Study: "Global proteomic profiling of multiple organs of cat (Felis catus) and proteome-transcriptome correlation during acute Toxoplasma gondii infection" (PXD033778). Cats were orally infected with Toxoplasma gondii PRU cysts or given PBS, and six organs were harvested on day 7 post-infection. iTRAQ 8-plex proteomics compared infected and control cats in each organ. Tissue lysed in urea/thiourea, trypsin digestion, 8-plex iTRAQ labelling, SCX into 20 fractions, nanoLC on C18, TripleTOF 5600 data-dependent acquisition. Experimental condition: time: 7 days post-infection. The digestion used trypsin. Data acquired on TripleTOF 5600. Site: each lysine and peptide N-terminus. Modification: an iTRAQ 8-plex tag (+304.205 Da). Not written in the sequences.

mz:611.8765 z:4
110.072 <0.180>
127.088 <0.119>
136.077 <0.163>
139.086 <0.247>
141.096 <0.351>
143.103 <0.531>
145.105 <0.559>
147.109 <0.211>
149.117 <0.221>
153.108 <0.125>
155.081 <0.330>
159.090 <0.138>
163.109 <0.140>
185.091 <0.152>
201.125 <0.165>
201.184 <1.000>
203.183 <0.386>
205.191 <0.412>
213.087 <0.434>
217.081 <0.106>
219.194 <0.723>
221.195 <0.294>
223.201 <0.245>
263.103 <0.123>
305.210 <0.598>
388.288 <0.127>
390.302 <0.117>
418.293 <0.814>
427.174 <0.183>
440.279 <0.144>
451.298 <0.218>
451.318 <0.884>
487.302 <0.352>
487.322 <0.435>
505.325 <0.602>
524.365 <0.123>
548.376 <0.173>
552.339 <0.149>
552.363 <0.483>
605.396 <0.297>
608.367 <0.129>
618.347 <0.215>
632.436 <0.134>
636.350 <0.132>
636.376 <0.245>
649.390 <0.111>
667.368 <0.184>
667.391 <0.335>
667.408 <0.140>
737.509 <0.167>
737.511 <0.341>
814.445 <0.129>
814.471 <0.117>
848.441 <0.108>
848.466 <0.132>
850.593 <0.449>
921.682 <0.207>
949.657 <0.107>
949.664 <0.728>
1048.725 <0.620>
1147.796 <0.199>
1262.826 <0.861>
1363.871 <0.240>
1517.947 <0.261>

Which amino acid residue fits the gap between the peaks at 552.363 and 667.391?
Observed 115.028, residue mass 115.027, matched to aspartate (D).

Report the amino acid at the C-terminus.
K (lysine).

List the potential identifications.
KLVVVDTPGLFDTK, very strong, 99%

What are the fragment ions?
ion	m/z
y1	451.318
y2	552.363
y3	667.391
b1	737.511
b2	850.593
b3	949.664
b4	1048.725
b5	1147.796
b6	1262.826
b7	1363.871
b9	1517.947
cleaved tag	305.210

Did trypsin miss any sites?
1; cleavage was missed after K1.